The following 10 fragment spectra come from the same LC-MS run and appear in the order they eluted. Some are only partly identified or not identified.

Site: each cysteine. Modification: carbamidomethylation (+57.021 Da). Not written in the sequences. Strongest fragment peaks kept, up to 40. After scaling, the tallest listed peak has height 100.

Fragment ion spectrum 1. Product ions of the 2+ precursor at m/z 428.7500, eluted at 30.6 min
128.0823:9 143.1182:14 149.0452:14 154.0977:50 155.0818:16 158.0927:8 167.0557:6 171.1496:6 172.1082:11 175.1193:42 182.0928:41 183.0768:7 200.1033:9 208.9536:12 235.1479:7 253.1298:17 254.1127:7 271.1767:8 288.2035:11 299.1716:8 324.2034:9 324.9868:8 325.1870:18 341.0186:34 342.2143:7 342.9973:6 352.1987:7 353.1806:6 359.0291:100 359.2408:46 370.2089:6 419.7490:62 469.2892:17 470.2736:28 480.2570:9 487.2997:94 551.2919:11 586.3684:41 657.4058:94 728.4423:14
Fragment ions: 175.1193 = y1 | 288.2035 = y2 | 359.2408 = y3 | 487.2997 = y4 | 586.3684 = y5 | 657.4058 = y6 | 728.4423 = y7 | 200.1033 = b2 | 370.2089 = b4 | 158.0927 = y1-NH3 | 271.1767 = y2-NH3 | 342.2143 = y3-NH3 | 469.2892 = y4-H2O | 470.2736 = y4-NH3 | 182.0928 = b2-H2O | 183.0768 = b2-NH3 | 253.1298 = b3-H2O | 254.1127 = b3-NH3 | 352.1987 = b4-H2O | 353.1806 = b4-NH3 | 480.2570 = b5-H2O | 551.2919 = b6-H2O | 172.1082 = a2 | 419.7490 = prec-H2O++ | 299.1716 = internal AVQ
Candidate sequences:
* QAAVQALR | highly likely
Elemental formula: C36H65N13O11 | Cleavages seen: 7 of 7 | Precursor neutral mass: 855.485 Da

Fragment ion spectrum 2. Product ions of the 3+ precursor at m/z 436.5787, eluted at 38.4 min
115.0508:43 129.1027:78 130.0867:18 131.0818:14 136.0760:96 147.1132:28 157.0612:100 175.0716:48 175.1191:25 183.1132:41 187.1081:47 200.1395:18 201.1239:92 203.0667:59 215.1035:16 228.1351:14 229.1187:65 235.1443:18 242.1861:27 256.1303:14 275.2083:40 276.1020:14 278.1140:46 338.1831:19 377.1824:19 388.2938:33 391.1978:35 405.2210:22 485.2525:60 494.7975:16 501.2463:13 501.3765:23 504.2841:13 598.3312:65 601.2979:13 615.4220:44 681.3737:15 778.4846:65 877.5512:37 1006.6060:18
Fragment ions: 147.1132 = y1 | 275.2083 = y2 | 388.2938 = y3 | 501.3765 = y4 | 615.4220 = y5 | 778.4846 = y6 | 877.5512 = y7 | 203.0667 = b2 | 129.1027 = y1-H2O | 130.0867 = y1-NH3 | 494.7975 = y8-H2O++ | 175.0716 = a2 | 377.1824 = internal VYN | 391.1978 = internal YNI | 504.2841 = internal YNII | 136.0760 = imm Y
Candidate sequences:
* SDVEVYNIIKK | almost certain
Elemental formula: C59H98N14O19 | Cleavages seen: 8 of 10 | Precursor neutral mass: 1306.714 Da

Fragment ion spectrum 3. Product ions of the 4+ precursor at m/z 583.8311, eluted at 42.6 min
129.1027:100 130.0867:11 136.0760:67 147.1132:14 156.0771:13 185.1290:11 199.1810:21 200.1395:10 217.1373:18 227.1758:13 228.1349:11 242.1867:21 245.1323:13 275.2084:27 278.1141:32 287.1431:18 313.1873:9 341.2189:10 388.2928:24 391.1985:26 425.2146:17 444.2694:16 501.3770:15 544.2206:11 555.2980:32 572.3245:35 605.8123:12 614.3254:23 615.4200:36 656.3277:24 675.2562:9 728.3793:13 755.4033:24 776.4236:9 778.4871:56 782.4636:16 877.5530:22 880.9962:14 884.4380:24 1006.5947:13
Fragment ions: 147.1132 = y1 | 275.2084 = y2 | 388.2928 = y3 | 501.3770 = y4 | 615.4200 = y5 | 778.4871 = y6 | 877.5530 = y7 | 1006.5947 = y8 | 880.9962 = y15++ | 444.2694 = b4 | 572.3245 = b5 | 782.4636 = b7 | 614.3254 = b11++ | 728.3793 = b13++ | 129.1027 = y1-H2O | 130.0867 = y1-NH3 | 555.2980 = b5-NH3 | 605.8123 = b11-NH3++ | 185.1290 = internal LA | 199.1810 = internal II-CO | 200.1395 = internal NI-CO | 217.1373 = internal ML-CO | 227.1758 = internal II | 228.1349 = internal NI | 242.1867 = internal LK | 245.1323 = internal ML | 278.1141 = internal YN | 313.1873 = internal LAQ | 341.2189 = internal NII | 391.1985 = internal YNI | 656.3277 = internal PLKDSD | 136.0760 = imm Y
Candidate sequences:
* KMLAQPLKDSDVEVYNIIKK | almost certain
Elemental formula: C105H178N26O31S | Cleavages seen: 12 of 19 | Precursor neutral mass: 2331.295 Da

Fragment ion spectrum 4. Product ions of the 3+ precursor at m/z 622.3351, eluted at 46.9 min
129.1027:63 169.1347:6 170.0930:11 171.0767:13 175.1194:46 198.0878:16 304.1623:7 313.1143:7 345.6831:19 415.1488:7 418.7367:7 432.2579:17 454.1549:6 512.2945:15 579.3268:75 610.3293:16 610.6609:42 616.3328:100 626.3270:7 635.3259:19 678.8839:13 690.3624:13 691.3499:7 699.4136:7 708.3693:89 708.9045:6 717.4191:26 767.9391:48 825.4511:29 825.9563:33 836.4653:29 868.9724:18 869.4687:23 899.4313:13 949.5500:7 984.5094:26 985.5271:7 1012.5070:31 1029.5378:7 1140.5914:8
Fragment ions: 175.1194 = y1 | 304.1623 = y2 | 432.2579 = y3 | 579.3268 = y4 | 708.3693 = y5 | 836.4653 = y6 | 418.7367 = y6++ | 949.5500 = y7 | 717.4191 = y12++ | 767.9391 = y13++ | 512.2945 = y13+++ | 825.4511 = y14++ | 868.9724 = y15++ | 1029.5378 = b10 | 690.3624 = y5-H2O | 691.3499 = y5-NH3 | 345.6831 = y5-H2O++ | 708.9045 = y12-NH3++ | 198.0878 = b2-H2O | 313.1143 = b3-H2O | 415.1488 = b4-NH3 | 899.4313 = b9-NH3 | 1012.5070 = b10-NH3 | 635.3259 = b12-NH3++ | 616.3328 = prec-H2O+++ | 825.9563 = y14++ iso1 | 869.4687 = y15++ iso1
Candidate sequences:
* QSDTGVRATLKEFKER | almost certain
Elemental formula: C79H133N25O27 | Cleavages seen: 11 of 15 | Precursor neutral mass: 1863.983 Da

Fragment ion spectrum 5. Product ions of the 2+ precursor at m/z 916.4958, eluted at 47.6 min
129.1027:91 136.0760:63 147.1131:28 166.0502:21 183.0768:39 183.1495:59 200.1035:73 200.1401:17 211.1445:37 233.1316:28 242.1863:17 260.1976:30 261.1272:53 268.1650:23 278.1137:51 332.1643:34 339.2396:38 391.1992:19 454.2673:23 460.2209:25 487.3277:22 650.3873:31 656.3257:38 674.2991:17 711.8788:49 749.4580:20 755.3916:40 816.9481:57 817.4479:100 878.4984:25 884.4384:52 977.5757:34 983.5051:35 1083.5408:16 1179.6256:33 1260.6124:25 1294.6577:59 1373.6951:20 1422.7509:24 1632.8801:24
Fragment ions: 147.1131 = y1 | 260.1976 = y2 | 487.3277 = y4 | 650.3873 = y5 | 749.4580 = y6 | 878.4984 = y7 | 977.5757 = y8 | 1179.6256 = y10 | 1294.6577 = y11 | 1422.7509 = y12 | 711.8788 = y12++ | 1632.8801 = y14 | 816.9481 = y14++ | 200.1035 = b2 | 1083.5408 = b10 | 129.1027 = y1-H2O | 242.1863 = y2-H2O | 183.0768 = b2-NH3 | 183.1495 = internal PL-CO | 211.1445 = internal PL | 278.1137 = internal YN | 339.2396 = internal PLK | 391.1992 = internal YNI | 454.2673 = internal PLKD | 656.3257 = internal PLKDSD | 136.0760 = imm Y | 817.4479 = y14++ iso1
Candidate sequences:
* AQPLKDSDVEVYNIIK | almost certain
Elemental formula: C82H134N20O27 | Cleavages seen: 11 of 15 | Precursor neutral mass: 1830.977 Da

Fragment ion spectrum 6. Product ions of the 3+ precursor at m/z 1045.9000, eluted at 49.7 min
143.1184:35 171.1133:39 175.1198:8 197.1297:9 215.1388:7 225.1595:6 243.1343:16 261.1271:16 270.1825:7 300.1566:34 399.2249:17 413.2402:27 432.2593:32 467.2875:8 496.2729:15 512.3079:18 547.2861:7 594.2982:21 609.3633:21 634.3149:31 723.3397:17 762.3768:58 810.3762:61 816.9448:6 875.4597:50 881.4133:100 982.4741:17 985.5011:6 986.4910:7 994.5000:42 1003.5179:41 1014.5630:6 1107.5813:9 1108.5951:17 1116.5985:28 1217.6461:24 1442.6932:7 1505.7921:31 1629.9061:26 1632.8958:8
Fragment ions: 175.1198 = y1 | 594.2982 = y5 | 723.3397 = y6 | 810.3762 = y7 | 881.4133 = y8 | 994.5000 = y9 | 1107.5813 = y10 | 1505.7921 = y14 | 270.1825 = internal VGL | 300.1566 = internal GLE | 399.2249 = internal VGLE | 413.2402 = internal GLEL
Candidate sequences:
* VYNIIKKESN[Deamidated]RQRVGLELIASENFASR | less likely
* VYN[Deamidated]IIKKESNRQRVGLELIASENFASR | less likely
* VYNIIKKESNRQ[Deamidated]RVGLELIASENFASR | less likely
* VYNIIKKESNRQRVGLELIASENFASR with an M+1 precursor | less likely
Precursor neutral mass: 3134.678 Da

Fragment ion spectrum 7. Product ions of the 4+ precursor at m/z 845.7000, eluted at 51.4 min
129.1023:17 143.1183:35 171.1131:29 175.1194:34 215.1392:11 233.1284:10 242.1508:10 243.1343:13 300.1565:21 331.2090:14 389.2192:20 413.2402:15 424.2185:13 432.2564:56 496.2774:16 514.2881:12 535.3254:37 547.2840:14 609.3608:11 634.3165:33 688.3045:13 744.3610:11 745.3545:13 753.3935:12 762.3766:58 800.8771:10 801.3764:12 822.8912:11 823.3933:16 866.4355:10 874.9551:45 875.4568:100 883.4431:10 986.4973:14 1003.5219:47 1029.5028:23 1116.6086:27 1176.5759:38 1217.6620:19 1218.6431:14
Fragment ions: 175.1194 = y1 | 331.2090 = y3 | 432.2564 = y4 | 547.2840 = y5 | 634.3165 = y6 | 762.3766 = y7 | 875.4568 = y8 | 1003.5219 = y9 | 1116.6086 = y10 | 1217.6620 = y11 | 243.1343 = b2 | 745.3545 = y7-NH3 | 986.4973 = y9-NH3 | 744.3610 = b6-NH3 | 215.1392 = a2 | 143.1183 = internal VA-CO | 171.1131 = internal VA | 242.1508 = internal LQ | 300.1565 = internal GIE | 413.2402 = internal GIEL
Candidate sequences:
* LEKDFQKVAHFIHRGIELTLQIQSDTGVR with an M+1 precursor | about even
* LEKDFQ[Deamidated]KVAHFIHRGIELTLQIQSDTGVR | less likely
Precursor neutral mass: 3378.771 Da (M+1 peak)

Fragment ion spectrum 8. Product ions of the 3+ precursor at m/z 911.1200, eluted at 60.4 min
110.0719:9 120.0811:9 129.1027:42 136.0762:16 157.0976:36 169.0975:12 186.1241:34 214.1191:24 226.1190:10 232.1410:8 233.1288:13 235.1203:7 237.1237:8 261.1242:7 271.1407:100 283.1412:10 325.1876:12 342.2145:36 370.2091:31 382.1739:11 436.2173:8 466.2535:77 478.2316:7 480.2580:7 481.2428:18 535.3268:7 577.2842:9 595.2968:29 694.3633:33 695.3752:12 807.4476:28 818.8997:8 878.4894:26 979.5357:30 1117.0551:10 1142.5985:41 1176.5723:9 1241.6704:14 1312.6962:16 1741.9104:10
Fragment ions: 232.1410 = y2 | 466.2535 = y4 | 595.2968 = y5 | 694.3633 = y6 | 807.4476 = y7 | 878.4894 = y8 | 979.5357 = y9 | 1142.5985 = y10 | 1241.6704 = y11 | 1312.6962 = y12 | 1741.9104 = y16 | 1117.0551 = y21++ | 157.0976 = b2 | 271.1407 = b3 | 370.2091 = b4 | 577.2842 = y5-H2O | 481.2428 = b5-H2O | 129.1027 = a2 | 342.2145 = a4 | 169.0975 = internal PA | 186.1241 = internal VN-CO | 214.1191 = internal VN | 233.1288 = internal PY-CO | 235.1203 = internal PH | 261.1242 = internal PY | 283.1412 = internal PAN | 110.0719 = imm H | 120.0811 = imm F | 136.0762 = imm Y
Candidate sequences:
* GVNVQ[Deamidated]PYSGSPANFAVYTALVEPHGR | about even
* GVNVQPYSGSPANFAVYTALVEPHGR with an M+1 precursor | less likely
* GVNVQPYSGSPAN[Deamidated]FAVYTALVEPHGR | less likely
Precursor neutral mass: 2730.338 Da

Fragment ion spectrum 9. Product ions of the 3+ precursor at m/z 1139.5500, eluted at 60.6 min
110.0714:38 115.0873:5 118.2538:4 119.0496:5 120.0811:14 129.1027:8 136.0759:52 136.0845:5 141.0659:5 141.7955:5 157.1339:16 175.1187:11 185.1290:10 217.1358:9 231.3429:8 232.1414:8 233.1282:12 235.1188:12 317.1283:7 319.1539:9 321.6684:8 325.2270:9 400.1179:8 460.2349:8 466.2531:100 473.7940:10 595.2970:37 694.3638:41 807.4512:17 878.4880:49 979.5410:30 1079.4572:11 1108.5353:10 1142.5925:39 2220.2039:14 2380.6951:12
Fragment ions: 175.1187 = y1 | 232.1414 = y2 | 466.2531 = y4 | 595.2970 = y5 | 694.3638 = y6 | 807.4512 = y7 | 878.4880 = y8 | 979.5410 = y9 | 1142.5925 = y10 | 1108.5353 = y21-NH3++ | 157.1339 = internal AL-CO | 185.1290 = internal AL | 235.1188 = internal PH | 110.0714 = imm H | 120.0811 = imm F | 136.0759 = imm Y
Candidate sequences:
* DPQCWGVNVQPYSGSPANFAVYTALVEPHGR | highly likely
Elemental formula: C153H222N42O46S | Cleavages seen: 9 of 30 | Precursor neutral mass: 3415.628 Da

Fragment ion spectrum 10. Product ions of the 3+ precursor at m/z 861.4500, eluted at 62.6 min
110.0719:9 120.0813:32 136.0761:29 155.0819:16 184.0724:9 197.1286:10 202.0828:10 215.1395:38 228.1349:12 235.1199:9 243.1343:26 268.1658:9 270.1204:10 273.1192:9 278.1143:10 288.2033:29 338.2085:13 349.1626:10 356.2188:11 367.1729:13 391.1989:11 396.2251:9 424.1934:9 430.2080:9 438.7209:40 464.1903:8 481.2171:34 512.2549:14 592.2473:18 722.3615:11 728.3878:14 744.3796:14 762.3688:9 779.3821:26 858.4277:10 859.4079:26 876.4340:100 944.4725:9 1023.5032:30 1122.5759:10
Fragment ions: 270.1204 = y2 | 367.1729 = y3 | 424.1934 = y4 | 481.2171 = y5 | 722.3615 = y7 | 779.3821 = y8 | 876.4340 = y9 | 438.7209 = y9++ | 1023.5032 = y10 | 512.2549 = y10++ | 1122.5759 = y11 | 243.1343 = b2 | 356.2188 = b3 | 349.1626 = y3-H2O | 464.1903 = y5-NH3 | 592.2473 = y6-NH3 | 859.4079 = y9-NH3 | 430.2080 = y9-NH3++ | 338.2085 = b3-H2O | 858.4277 = b7-NH3 | 944.4725 = b8-H2O | 215.1395 = a2 | 155.0819 = internal PG | 184.0724 = internal NS-H2O | 202.0828 = internal NS | 228.1349 = internal NL | 235.1199 = internal PH | 268.1658 = internal PGL | 273.1192 = internal NSA | 278.1143 = internal YN | 391.1989 = internal LYN | 396.2251 = internal PGLQ | 110.0719 = imm H | 120.0813 = imm F | 136.0761 = imm Y
Candidate sequences:
* EILYNLESLINSAVFPGLQGGPHN | highly likely
Elemental formula: C117H180N30O36 | Cleavages seen: 11 of 23 | Precursor neutral mass: 2581.328 Da

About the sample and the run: The sample derives from Homo sapiens. Note that fragmentation was by HCD.